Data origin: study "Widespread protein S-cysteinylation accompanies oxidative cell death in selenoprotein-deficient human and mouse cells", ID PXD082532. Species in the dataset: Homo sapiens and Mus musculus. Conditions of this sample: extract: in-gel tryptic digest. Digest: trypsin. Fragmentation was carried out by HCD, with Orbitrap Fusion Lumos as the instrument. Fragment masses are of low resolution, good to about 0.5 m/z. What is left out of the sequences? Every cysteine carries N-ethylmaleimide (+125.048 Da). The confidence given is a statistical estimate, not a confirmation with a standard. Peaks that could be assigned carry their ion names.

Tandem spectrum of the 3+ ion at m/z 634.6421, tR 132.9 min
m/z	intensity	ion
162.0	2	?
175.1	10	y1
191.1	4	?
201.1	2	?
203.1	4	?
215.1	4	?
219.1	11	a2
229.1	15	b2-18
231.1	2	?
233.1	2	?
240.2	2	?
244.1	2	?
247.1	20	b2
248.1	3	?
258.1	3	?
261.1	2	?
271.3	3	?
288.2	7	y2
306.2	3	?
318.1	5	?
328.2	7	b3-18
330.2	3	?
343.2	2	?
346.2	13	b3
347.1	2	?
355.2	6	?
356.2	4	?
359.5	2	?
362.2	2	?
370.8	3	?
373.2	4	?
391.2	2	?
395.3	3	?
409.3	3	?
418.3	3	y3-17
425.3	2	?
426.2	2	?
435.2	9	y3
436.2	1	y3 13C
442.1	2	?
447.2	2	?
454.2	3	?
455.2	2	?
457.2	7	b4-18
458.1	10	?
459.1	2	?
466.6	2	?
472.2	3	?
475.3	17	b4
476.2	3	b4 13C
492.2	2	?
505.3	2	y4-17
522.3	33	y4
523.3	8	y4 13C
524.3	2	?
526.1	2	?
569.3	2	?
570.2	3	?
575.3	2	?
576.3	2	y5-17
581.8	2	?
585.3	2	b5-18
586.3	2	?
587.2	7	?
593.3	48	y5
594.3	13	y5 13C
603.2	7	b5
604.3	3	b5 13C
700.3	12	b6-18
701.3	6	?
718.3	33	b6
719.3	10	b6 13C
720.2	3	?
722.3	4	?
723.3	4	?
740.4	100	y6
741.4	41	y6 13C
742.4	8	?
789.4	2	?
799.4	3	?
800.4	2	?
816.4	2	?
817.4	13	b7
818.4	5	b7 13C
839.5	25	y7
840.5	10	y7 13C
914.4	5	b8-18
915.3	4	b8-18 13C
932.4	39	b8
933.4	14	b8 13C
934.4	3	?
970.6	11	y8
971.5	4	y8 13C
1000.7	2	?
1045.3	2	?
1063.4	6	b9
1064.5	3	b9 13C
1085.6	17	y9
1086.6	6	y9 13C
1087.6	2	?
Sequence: [Acetyl]-FGVEQDVDMVFASFIR (very low)
Observed mass: 1900.904 Da